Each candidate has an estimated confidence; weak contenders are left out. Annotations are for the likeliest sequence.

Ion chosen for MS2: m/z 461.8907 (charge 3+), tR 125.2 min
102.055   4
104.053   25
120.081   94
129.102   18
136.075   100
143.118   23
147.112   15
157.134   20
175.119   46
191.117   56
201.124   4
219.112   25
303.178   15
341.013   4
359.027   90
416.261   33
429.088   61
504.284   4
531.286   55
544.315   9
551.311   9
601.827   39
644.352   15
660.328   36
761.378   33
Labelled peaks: y1 = 175.119 | y2 = 303.178 | y3 = 416.261 | y4 = 531.286 | y5 = 660.328 | y6 = 761.378 | b2 = 219.112 | a2 = 191.117 | E immonium = 102.055 | M immonium = 104.053 | F immonium = 120.081
Best candidate: AFATTMTEDLQR 0.99
Calculated monoisotopic mass: 1382.6500 Da
Mass error: +0.2 ppm
Backbone bonds with an ion: 7 of 11
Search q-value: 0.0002
From protein: Aspartate ammonia-lyase (aspA, Q88C45)
Protein positions: 211-222
Species: Pseudomonas putida
Order taken from the database: A1-F2, A3-M6

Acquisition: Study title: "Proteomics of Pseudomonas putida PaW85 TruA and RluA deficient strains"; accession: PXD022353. Sampled organism(s): Pseudomonas putida KT2440. Sample details: strain: PaW85 (KT2440 isogenic); material: whole cells; genotype: rluA deletion; medium: M9 glucose + casamino acids; time: mid-log phase. Peptides were produced with trypsin as the protease. Run on LTQ Orbitrap XL.